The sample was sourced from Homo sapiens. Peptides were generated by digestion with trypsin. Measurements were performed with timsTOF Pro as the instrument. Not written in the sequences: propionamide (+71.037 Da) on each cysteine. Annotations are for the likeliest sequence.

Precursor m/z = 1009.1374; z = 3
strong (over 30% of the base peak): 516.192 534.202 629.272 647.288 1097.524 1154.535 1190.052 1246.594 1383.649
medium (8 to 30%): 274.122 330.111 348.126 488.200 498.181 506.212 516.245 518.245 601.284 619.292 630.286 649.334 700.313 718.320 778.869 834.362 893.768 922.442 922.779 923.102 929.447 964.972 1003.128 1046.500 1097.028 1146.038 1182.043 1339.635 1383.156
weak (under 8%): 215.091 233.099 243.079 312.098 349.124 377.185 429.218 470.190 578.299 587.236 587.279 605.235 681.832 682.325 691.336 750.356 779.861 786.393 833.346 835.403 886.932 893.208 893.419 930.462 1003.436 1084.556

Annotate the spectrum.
[(578.299, "y5"), (649.334, "y6 +A"), (786.393, "y7 +H"), (429.218, "y8^2 +A"), (1084.556, "y10 +IN"), (681.832, "y12^2 +YD"), (750.356, "y13^2 +H"), (778.869, "y14^2 +G"), (835.403, "y15^2 +I"), (929.447, "y17^2 +ST"), (964.972, "y18^2 +A"), (1046.500, "y19^2 +Y"), (1097.028, "y20^2 +T"), (1154.535, "y21^2 +D"), (1190.052, "y22^2 +A"), (1246.594, "y23^2 +I"), (1339.635, "y24^2 +W"), (1383.156, "y25^2 +S"), (922.442, "y25^3"), (348.126, "b3 +EMS"), (534.202, "b4 +W"), (647.288, "b5 +I"), (718.320, "b6 +A"), (833.346, "b7 +D"), (1146.038, "y21-NH3^2"), (243.079, "b2-H2O"), (330.111, "b3-H2O"), (516.192, "b4-H2O"), (629.272, "b5-H2O"), (700.313, "b6-H2O"), (233.099, "a2"), (619.292, "a5"), (1003.128, "p-H2O^3"), (274.122, "internal CV"), (518.245, "internal MSWI"), (922.779, "y25^3 13C"), (1383.649, "y25^2 13C")]

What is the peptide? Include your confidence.
EMSWIADTYASTIGHYDINAHACVTGK
Est. probability: 0.99
Other candidates: nothing close